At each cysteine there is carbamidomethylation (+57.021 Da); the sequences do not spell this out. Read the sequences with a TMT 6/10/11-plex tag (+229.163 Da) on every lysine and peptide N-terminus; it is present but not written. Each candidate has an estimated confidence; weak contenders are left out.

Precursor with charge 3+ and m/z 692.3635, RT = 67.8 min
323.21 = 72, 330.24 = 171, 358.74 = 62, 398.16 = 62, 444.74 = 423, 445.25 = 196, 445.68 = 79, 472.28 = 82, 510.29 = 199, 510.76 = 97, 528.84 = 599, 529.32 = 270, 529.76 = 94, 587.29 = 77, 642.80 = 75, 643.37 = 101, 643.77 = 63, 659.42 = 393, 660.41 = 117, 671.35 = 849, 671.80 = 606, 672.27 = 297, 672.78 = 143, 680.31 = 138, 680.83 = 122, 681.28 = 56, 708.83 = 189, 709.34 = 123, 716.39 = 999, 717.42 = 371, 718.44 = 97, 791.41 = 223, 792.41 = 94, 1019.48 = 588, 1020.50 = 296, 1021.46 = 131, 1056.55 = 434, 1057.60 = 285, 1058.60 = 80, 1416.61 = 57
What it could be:
1) M[Oxidation]AQTNPMPGSVGPWK	90%
PTMs: oxidation on M1; Molecular formula: C86[13C]8H149N21[15N]2O25S2; Calculated monoisotopic mass: 2074.0745 Da; Precursor mass error: -2.8 ppm; Intensity explained: 71%; Bonds covered: 6 of 14; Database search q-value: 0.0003; From protein: Beta-crystallin A3 (CRYBA1, P11843); Residues: 18-32; Protein's organism: Bos taurus; Measured neutral mass: 2074.069 Da
Ions assigned:
716.39,y4+
671.35,b11-H2O++
528.84,y8++
1019.48,b7+
1056.55,y8+
444.74,b6++
659.42,y3+
717.42,y4+ M+1
1020.50,b7+ M+1
1057.60,y8+ M+1
791.41,b5+
510.29,b7++
708.83,b12++
330.24,y3++
680.31,b11++
660.41,y3+ M+1
792.41,b5+ M+1
587.29,b9++
642.80,y10++
358.74,y4++
1416.61,b12+

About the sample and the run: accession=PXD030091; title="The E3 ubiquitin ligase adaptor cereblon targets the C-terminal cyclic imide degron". Species in the dataset: Homo sapiens and Bos taurus. The peptides come from proteins digested with trypsin. Instrument used: Orbitrap Fusion Lumos. Fragmentation used: CID. The fragment scans are low resolution (about ±0.5 m/z).